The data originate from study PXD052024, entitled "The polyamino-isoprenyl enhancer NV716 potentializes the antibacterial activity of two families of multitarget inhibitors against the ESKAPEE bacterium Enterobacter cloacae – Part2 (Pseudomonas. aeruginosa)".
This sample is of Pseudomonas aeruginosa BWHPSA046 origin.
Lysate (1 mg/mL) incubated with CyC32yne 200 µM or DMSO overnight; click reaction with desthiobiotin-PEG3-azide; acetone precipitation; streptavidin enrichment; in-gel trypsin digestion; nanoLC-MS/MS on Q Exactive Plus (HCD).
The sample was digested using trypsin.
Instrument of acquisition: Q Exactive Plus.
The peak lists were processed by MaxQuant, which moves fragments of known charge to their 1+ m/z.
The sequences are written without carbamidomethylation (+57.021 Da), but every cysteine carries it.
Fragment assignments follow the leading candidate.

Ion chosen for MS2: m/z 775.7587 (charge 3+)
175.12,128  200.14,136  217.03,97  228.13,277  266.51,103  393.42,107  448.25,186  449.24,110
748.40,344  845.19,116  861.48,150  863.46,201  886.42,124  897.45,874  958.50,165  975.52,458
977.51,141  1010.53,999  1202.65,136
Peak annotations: 175.12 y1+ | 448.25 y4+ | 748.40 y6+ | 861.48 y7+ | 975.52 y8+ | 1202.65 y10+ | 897.45 b9+ | 1010.53 b10+ | 958.50 y8-NH3+ | 200.14 internal LN-CO | 228.13 internal LN
ID: VPTPNVSMAILNLNLEK[Carbamyl]ATTR
Reliability: 40%
Lower-ranked matches: nothing close